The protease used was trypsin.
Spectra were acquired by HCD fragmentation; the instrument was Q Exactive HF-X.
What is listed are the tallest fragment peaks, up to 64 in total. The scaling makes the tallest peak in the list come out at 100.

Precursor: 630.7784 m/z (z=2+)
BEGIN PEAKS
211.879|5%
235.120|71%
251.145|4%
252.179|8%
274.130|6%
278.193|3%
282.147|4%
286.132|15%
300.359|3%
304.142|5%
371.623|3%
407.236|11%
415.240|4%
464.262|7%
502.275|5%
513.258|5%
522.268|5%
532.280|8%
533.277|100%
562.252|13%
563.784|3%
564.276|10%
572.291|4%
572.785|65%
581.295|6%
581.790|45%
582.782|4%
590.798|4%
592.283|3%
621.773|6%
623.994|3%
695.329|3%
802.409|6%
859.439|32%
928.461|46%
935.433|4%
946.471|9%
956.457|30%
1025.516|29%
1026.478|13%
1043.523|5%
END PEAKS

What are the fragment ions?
{"415.240": "y3", "502.275": "y4", "802.409": "y7", "859.439": "y8", "562.252": "y10^2", "235.120": "b2", "251.145": "y2-NH3", "928.461": "y9-H3PO4", "1025.516": "y10-H3PO4", "513.258": "y10-H3PO4^2", "304.142": "b3-H3PO4", "581.790": "precursor-H3PO4^2", "621.773": "precursor-H2O^2"}

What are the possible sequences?
HPS[+79.9663]GSNVSFSR[+6.0201]
Estimated confidence: 99%